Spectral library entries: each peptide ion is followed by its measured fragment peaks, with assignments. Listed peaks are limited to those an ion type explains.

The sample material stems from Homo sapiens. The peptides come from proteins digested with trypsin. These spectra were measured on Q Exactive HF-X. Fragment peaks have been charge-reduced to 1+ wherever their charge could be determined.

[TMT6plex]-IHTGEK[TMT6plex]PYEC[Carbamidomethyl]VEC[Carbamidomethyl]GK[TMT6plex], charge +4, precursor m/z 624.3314
102.055 60 immonium E
110.072 125 immonium H
133.043 137 immonium C(cam)
136.076 52 immonium Y
230.171 782 intact tag
233.129 106 int PY-CO
240.661 43 b2^2+
261.124 97 int PY
315.260 85 a1
343.255 189 b1
376.277 193 y1
390.167 75 int PYE
402.220 35 y5-H2O^2+
433.298 500 y2
480.314 124 b2
544.331 38 int GEK[TMT6plex]
550.199 39 int PYEC[Carbamidomethyl]
581.362 66 b3
593.329 505 y3
620.374 43 b4-H2O
638.384 45 b4
704.362 115 y4-H2O
722.373 302 y4
739.430 39 a5
749.418 34 b5-H2O
767.426 147 b5
821.441 42 y5
1096.691 191 a6
1106.677 142 b6-H2O
1124.686 999 b6
1221.740 101 b7
1356.808 235 a8
1384.803 168 b8
1485.849 111 a9
1495.836 40 b9-H2O
1513.846 372 b9
1645.881 143 a10
1673.877 177 b10
ID confidence: 99%

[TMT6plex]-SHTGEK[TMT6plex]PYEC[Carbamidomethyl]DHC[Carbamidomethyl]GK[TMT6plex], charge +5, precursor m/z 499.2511
102.055 66 immonium E
110.072 713 immonium H
133.043 81 immonium C(cam)
136.076 54 immonium Y
227.635 147 b2^2+
230.171 999 intact tag
317.203 224 b1
376.277 143 y1
390.167 71 int PYE
426.267 69 a2
433.299 440 y2
454.262 235 b2
527.316 52 a3
537.300 70 b3-H2O
544.331 113 int GEK[TMT6plex]
555.311 117 b3
593.330 504 y3
594.321 95 b4-H2O
612.332 91 b4
713.381 60 a5
723.365 116 b5-H2O
730.389 241 y4
741.376 101 b5
1005.447 76 y6
1080.624 251 b6-H2O
1098.634 297 b6
1116.476 60 y7-H2O
1134.489 62 y7
1297.554 134 y8
1394.607 179 y9
1744.839 65 b11-H2O
1937.930 82 y12
ID confidence: 99%

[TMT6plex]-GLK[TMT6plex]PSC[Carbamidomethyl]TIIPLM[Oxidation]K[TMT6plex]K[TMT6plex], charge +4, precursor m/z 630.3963
133.043 68 immonium C(cam)
230.171 960 intact tag
287.193 85 b1
376.276 231 y1
729.540 162 a3
733.534 96 y2
757.535 322 b3
816.572 126 y3-CH4SO
941.618 125 b5
1026.710 999 y5-CH4SO
1073.656 110 a6
1090.708 160 y5
1101.651 206 b6
1139.798 166 y6-CH4SO
1174.704 262 a7
1184.690 101 b7-H2O
1202.699 783 b7
1287.788 387 a8
1297.773 66 b8-H2O
1315.783 881 b8
1400.873 139 a9
1428.868 532 b9
1698.044 73 y11-CH4SO
ID confidence: 99%